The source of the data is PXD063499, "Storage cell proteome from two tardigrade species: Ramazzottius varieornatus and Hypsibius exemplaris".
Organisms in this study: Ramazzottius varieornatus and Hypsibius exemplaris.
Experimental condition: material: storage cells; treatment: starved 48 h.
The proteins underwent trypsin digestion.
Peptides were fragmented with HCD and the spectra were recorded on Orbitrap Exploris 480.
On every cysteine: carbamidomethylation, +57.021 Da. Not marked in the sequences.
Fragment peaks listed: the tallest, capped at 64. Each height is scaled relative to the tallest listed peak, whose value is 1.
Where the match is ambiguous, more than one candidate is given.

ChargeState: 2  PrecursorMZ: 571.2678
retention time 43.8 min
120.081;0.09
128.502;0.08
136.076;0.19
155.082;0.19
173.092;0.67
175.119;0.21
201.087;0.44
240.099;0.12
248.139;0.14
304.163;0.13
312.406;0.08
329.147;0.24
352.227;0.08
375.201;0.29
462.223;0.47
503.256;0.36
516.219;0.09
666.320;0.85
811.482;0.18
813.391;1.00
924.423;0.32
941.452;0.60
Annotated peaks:
- y6, 813.39
- y5, 666.32
- a2, 173.09
- y7, 941.45
- y7-H2O 2+, 462.22
- b2, 201.09
- y4, 503.26
- y7-NH3, 924.42
- y3, 375.20
- b3, 329.15
- y1, 175.12
- imm(Y), 136.08
- y2, 304.16
- imm(F), 120.08
Peptide: AEQFYQAER
Reliability: secure
Close rivals: none found
Calculated monoisotopic mass: 1140.5200 Da; Error: +0.9 ppm; Bond coverage: 7 of 8; From protein: Coatomer subunit beta' (BV898_11946, A0A1W0WF89); Protein positions: 769-777; Taxon: Hypsibius exemplaris; Measured neutral mass: 1140.521 Da